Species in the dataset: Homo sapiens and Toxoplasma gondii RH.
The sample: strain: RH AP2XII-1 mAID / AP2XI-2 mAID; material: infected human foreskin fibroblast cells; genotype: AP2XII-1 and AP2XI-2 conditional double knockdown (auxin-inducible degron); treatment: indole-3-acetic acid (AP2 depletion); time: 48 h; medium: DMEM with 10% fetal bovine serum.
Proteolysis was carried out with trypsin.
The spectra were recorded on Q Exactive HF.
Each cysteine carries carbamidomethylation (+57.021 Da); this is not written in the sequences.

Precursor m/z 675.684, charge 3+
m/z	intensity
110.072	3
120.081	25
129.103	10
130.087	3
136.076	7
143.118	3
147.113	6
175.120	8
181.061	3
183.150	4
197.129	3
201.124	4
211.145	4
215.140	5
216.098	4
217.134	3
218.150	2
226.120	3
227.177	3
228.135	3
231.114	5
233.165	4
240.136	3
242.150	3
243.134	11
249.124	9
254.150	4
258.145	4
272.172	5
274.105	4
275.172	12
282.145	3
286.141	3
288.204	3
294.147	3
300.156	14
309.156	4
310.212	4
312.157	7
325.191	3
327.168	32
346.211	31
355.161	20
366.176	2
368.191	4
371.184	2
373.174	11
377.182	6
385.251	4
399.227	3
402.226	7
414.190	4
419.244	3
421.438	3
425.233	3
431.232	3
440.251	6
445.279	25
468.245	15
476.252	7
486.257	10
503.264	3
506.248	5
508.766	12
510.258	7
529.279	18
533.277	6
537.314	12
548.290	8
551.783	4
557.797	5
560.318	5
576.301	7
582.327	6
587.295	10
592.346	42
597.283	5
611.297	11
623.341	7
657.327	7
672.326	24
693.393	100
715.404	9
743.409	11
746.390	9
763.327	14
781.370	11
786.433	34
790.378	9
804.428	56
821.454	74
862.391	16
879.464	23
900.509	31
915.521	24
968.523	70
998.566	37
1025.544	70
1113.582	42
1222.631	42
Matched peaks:
y1 +K 147.11
y2 +A 218.15
y3 +G 275.17
y4 +A 346.21
y5 +V 445.28
y6 +F 592.35
y7 +T 693.39
y8 +Q 821.45
y9 +F 968.52
y10 +G 1025.54
b3 +ESG 274.11
b4 +V 373.17
b5 +L 486.26
b7 +EG 672.33
y1-H2O 129.10
y1-NH3 130.09
y2-NH3 201.12
y3-NH3 258.15
y8-NH3 804.43
y8-H2O++ 402.23
y9-NH3++ 476.25
y12-H2O 1222.63
b4-H2O 355.16
b5-H2O 468.25
b6-H2O 597.28
internal LE-CO 215.14
internal NT 216.10
internal IN 228.14
internal TF-H2O 231.11
internal LE 243.13
internal TF 249.12
internal LEG-H2O 282.15
internal LEG 300.16
internal FQT 377.18
internal GVLE 399.23
imm(F) 120.08
Possible peptides:
  ESGVLEGINTGFQTFVAGAK 0.99
PTMs: none; Intensity explained: 57%; Bond coverage: 14 of 19; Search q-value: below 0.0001; Protein match: ARF1-directed GTPase-activating protein,putative (BN1205_066390, B9PME2); Precursor neutral mass: 2024.030 Da